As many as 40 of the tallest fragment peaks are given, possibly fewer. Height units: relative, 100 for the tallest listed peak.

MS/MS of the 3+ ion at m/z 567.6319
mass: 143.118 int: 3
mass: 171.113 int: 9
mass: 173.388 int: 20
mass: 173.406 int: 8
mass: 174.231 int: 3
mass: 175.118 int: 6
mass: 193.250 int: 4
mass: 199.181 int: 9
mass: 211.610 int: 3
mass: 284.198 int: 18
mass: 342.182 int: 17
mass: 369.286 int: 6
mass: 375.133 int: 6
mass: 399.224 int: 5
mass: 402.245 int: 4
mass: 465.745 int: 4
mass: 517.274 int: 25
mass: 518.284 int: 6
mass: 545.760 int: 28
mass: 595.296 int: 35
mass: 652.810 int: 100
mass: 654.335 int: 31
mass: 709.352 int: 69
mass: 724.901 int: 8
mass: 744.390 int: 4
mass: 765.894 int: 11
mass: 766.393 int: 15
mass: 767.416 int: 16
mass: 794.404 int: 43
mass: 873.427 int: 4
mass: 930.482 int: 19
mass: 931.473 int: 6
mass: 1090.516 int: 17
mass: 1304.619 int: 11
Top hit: LGLIDVC(+57.02)YLHGGLDR (prob. 99%)
PTMs: carbamidomethylation on C7; Elemental formula: C75H121N21O22S; Theoretical neutral mass: 1699.8716 Da; Precursor mass error: +1.3 ppm; Share of listed intensity explained: 82%; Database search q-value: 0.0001; Protein: 8-oxoguanine deaminase (FEAC_12620, A0A0D8FUH7); Protein's organism: Ferrimicrobium acidiphilum; Neutral mass: 1699.874 Da
Annotation:
mass: 143.118 int: 3 id: a2
mass: 171.113 int: 9 id: b2
mass: 173.388 int: 20 id: ?
mass: 173.406 int: 8 id: ?
mass: 174.231 int: 3 id: ?
mass: 175.118 int: 6 id: y1
mass: 193.250 int: 4 id: ?
mass: 199.181 int: 9 id: ?
mass: 211.610 int: 3 id: ?
mass: 284.198 int: 18 id: b3
mass: 342.182 int: 17 id: ?
mass: 369.286 int: 6 id: ?
mass: 375.133 int: 6 id: int DVC(+57.02)
mass: 399.224 int: 5 id: int GLID
mass: 402.245 int: 4 id: ?
mass: 465.745 int: 4 id: y8²⁺
mass: 517.274 int: 25 id: y5
mass: 518.284 int: 6 id: ?
mass: 545.760 int: 28 id: y9²⁺
mass: 595.296 int: 35 id: y10²⁺
mass: 652.810 int: 100 id: y11²⁺
mass: 654.335 int: 31 id: y6
mass: 709.352 int: 69 id: y12²⁺
mass: 724.901 int: 8 id: ?
mass: 744.390 int: 4 id: ?
mass: 765.894 int: 11 id: y13²⁺
mass: 766.393 int: 15 id: y13²⁺ M+1
mass: 767.416 int: 16 id: y7
mass: 794.404 int: 43 id: y14²⁺
mass: 873.427 int: 4 id: ?
mass: 930.482 int: 19 id: y8
mass: 931.473 int: 6 id: ?
mass: 1090.516 int: 17 id: y9
mass: 1304.619 int: 11 id: y11

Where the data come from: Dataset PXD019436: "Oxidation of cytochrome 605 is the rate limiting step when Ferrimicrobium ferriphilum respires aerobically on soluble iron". The origin of the sample is Ferrimicrobium acidiphilum DSM 19497. Recorded for this sample: run type: fraction series; strain: DSM 19497; material: cells; fraction: basic reverse phase fraction 02. Protease for the digest: trypsin. Which instrument and fragmentation? Orbitrap Fusion and HCD.